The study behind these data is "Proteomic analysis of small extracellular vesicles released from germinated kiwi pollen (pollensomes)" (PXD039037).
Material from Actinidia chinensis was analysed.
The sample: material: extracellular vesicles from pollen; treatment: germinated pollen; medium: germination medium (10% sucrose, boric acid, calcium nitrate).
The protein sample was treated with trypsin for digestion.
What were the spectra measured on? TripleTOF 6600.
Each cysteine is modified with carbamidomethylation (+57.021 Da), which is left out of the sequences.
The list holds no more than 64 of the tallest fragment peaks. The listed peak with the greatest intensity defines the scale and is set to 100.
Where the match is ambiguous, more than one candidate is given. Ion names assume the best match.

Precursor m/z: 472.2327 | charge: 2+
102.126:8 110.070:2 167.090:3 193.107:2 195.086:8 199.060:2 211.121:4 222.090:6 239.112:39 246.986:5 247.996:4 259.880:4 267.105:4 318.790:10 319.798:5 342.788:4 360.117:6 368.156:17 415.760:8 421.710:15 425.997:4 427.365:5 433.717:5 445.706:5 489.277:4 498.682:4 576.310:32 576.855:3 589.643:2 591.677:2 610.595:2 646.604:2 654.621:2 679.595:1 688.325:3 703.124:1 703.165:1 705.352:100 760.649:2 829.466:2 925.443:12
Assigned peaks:
immonium H	110.070
a(2)	211.121
b(2)	239.112
b(3)	368.156
y(7)++	421.710
y(4)	489.277
y(5)	576.310
y(6)-NH3	688.325
y(6)	705.352
Candidates:
1) THESINSR [high, 99%]
Modifications: none
Calculated mass: 942.4519 Da
Precursor mass error: -1.1 ppm
Explained intensity: 61%
Cleavages seen: 4 of 7
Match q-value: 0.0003
Observed mass: 942.451 Da